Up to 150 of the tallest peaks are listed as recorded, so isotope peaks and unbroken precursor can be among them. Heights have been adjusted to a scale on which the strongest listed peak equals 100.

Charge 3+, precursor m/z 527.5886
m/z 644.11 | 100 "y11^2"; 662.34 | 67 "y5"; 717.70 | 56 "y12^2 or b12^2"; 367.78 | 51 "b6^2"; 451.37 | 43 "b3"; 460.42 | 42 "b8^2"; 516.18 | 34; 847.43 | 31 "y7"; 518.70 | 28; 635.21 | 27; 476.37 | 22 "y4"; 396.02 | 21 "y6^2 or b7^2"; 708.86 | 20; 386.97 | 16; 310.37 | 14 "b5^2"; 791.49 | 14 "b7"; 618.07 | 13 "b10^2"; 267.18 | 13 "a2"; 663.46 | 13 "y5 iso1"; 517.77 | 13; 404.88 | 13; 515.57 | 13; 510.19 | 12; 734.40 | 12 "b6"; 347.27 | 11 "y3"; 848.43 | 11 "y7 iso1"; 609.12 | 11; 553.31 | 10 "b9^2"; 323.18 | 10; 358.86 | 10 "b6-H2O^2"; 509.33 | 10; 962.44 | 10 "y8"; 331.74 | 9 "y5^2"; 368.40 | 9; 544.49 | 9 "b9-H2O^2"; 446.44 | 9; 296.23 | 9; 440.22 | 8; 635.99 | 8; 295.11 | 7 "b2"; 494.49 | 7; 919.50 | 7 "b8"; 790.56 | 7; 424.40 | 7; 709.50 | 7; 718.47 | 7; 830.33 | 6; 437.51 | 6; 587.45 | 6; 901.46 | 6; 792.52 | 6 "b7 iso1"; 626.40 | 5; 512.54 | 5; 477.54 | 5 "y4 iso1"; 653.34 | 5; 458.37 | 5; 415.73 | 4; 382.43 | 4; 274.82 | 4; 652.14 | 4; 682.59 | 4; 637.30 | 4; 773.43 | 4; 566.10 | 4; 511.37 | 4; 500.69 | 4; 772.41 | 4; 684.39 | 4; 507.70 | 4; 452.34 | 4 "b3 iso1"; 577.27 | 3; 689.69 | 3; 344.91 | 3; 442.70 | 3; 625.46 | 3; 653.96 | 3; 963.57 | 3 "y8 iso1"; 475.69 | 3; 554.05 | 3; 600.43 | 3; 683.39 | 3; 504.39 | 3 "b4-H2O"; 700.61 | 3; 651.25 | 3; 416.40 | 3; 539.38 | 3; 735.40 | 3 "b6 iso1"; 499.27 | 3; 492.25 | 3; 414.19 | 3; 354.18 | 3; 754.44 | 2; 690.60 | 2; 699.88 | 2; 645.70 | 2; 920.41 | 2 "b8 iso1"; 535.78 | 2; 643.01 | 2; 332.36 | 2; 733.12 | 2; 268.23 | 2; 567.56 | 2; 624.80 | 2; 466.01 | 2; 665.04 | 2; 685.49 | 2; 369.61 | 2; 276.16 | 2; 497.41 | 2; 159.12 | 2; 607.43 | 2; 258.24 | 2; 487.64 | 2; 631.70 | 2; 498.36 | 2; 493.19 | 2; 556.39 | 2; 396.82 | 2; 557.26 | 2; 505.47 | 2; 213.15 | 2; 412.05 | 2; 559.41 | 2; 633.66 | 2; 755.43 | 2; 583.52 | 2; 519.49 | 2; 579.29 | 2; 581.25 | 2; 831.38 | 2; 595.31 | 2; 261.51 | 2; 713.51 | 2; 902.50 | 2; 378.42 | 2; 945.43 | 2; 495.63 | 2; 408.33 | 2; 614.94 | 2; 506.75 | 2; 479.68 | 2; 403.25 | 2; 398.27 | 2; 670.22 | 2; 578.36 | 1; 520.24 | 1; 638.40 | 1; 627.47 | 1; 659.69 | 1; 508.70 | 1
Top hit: FFRAPN[Deamidated]GQWEAEK
Estimated probability: 98%
Molecular formula: C73H101N19O21; Calculated mass: 1579.7419 Da; Precursor neutral mass: 1579.744 Da; Residues whose order the peaks leave open: A4-P5, A11-K13

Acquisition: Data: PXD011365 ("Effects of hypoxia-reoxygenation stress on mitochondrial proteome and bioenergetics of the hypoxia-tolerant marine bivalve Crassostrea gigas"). Material from Magallana gigas was analysed. Recorded for this sample: material: gill mitochondria. The proteins had been digested by trypsin. MS/MS fragmentation: CID. Fragments were measured at unit resolution, so match them within 0.5 m/z.